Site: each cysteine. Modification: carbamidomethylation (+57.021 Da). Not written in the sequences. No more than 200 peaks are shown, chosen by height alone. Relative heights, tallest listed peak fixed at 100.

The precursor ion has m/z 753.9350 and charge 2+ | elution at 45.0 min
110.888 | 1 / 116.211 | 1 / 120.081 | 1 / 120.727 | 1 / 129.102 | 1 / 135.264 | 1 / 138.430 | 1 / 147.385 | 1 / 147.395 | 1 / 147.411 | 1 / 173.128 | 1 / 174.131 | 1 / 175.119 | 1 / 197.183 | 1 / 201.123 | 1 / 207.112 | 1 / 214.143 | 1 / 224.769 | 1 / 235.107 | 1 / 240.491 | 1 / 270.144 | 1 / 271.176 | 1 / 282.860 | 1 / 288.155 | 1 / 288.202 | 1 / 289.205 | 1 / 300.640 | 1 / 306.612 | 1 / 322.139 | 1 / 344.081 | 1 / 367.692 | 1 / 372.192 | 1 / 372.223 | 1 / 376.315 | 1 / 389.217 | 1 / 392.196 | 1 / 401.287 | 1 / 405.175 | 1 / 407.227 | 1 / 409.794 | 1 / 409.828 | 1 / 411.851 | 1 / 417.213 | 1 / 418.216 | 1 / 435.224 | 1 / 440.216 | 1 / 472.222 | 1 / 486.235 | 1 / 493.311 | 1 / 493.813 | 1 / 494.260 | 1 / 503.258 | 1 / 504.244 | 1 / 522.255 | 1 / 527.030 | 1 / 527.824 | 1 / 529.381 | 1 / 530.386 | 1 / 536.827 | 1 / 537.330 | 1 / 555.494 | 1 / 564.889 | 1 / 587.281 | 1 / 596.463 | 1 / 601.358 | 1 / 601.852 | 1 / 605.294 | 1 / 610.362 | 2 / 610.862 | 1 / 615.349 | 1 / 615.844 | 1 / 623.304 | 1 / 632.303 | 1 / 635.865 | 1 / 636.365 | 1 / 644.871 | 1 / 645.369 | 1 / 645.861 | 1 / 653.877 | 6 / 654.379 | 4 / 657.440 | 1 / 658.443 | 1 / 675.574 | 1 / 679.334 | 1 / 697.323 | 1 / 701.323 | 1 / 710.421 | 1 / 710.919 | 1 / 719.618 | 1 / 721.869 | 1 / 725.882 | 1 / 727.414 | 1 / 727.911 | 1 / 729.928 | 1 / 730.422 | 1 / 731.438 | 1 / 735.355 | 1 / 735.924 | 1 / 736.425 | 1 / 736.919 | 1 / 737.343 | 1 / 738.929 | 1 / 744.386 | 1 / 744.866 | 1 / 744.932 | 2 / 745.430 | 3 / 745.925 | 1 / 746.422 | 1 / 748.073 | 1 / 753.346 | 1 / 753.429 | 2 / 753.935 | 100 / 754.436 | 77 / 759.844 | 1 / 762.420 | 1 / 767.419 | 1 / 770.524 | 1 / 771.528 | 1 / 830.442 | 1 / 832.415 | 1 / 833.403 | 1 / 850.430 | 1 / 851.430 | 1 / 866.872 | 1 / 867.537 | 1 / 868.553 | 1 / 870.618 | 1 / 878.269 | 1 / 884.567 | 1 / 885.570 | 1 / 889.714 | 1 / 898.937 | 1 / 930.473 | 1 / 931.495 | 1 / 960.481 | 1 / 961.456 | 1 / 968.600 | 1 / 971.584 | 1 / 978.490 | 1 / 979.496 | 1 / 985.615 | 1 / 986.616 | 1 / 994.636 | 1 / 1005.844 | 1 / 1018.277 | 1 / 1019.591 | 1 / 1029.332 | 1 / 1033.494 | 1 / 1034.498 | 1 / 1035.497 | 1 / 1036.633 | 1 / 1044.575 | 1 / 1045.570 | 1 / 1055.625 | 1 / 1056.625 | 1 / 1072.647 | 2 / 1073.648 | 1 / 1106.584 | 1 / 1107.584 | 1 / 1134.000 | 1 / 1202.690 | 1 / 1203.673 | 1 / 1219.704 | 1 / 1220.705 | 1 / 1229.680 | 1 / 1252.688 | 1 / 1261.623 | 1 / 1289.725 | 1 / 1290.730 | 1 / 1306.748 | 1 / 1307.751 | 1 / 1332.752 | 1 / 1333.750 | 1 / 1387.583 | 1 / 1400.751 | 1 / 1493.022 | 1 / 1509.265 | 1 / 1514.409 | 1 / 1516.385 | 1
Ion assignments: {"175.119": "y1", "288.202": "y2", "401.287": "y3", "529.381": "y4", "657.440": "y5", "770.524": "y6", "884.567": "y7", "985.615": "y8", "493.311": "y8++", "1072.647": "y9", "536.827": "y9++", "610.362": "y10++", "1306.748": "y11", "653.877": "y11++", "710.421": "y12++", "201.123": "b2", "288.155": "b3", "435.224": "b4", "522.255": "b5", "623.304": "b6", "737.343": "b7", "850.430": "b8", "978.490": "b9", "1106.584": "b10", "1332.752": "b12", "271.176": "y2-NH3", "867.537": "y7-NH3", "1055.625": "y9-NH3", "527.824": "y9-H2O++", "1202.690": "y10-NH3", "601.358": "y10-H2O++", "601.852": "y10-NH3++", "1289.725": "y11-NH3", "644.871": "y11-H2O++", "645.369": "y11-NH3++", "270.144": "b3-H2O", "417.213": "b4-H2O", "504.244": "b5-H2O", "605.294": "b6-H2O", "832.415": "b8-H2O", "833.403": "b8-NH3", "960.481": "b9-H2O", "961.456": "b9-NH3", "173.128": "a2", "407.227": "a4", "494.260": "a5", "744.932": "parent-H2O++", "753.935": "parent++", "207.112": "SF-CO internal", "235.107": "SF internal", "322.139": "SFS internal", "120.081": "F immonium", "174.131": "a2 isotope", "289.205": "y2 isotope", "418.216": "b4-H2O isotope", "493.813": "y8++ isotope", "530.386": "y4 isotope", "537.330": "y9++ isotope", "610.862": "y10++ isotope", "654.379": "y11++ isotope", "658.443": "y5 isotope", "710.919": "y12++ isotope", "745.430": "parent-H2O++ isotope", "745.925": "parent-H2O++ 2nd isotope", "746.422": "parent-H2O++ 3rd isotope", "754.436": "parent++ isotope", "771.528": "y6 isotope", "851.430": "b8 isotope", "885.570": "y7 isotope", "979.496": "b9 isotope", "986.616": "y8 isotope", "1056.625": "y9-NH3 isotope", "1073.648": "y9 isotope", "1107.584": "b10 isotope", "1290.730": "y11-NH3 isotope", "1307.751": "y11 isotope", "1333.750": "b12 isotope"}
Call: SLSFSTNLQKILR
Confidence: confident
Next best: n/a
Modified residues: none
Formula: C67H115N19O20
Share of listed intensity explained: 94%

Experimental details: MS/MS fragmentation: HCD. The peptides are synthetic standards.